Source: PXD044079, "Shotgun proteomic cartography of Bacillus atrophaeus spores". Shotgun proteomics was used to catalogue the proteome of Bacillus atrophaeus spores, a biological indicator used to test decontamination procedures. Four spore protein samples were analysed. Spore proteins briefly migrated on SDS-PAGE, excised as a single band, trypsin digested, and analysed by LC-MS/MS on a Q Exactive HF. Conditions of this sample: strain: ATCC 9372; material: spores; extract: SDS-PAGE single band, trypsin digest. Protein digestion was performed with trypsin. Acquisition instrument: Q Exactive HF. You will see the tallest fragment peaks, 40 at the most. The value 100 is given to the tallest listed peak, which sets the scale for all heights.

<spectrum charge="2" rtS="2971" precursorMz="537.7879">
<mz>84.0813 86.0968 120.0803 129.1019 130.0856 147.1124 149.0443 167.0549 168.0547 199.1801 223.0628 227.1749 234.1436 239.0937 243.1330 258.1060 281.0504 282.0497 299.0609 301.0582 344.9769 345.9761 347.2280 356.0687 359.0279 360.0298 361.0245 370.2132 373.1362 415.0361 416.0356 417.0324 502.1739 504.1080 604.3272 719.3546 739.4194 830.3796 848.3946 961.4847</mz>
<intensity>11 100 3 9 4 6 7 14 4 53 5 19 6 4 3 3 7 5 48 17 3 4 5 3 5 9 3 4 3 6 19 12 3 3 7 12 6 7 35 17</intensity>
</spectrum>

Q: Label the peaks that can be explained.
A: 84.0813 (Imm-K-NH3); 86.0968 (Imm-L/I); 129.1019 (y1-H2O); 130.0856 (y1-NH3); 147.1124 (y1); 199.1801 (a2); 227.1749 (b2); 234.1436 (y2); 243.1330 (int(LE)); 258.1060 (int(EQ)); 347.2280 (y3); 373.1362 (int(DEQ)); 502.1739 (int(EDEQ)); 604.3272 (y5); 719.3546 (y6); 830.3796 (y7-H2O); 848.3946 (y7); 961.4847 (y8)

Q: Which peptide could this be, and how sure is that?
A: ILEDEQLSK
Match confidence: 0.99

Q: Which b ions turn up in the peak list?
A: b2.

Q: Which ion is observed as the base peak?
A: You are looking at Imm-L/I at m/z 86.0968, which corresponds to the immonium ion of leucine or isoleucine.

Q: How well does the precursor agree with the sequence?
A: +0.7 ppm, based on a calculated m/z of 537.7875.

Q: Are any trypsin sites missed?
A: There are none.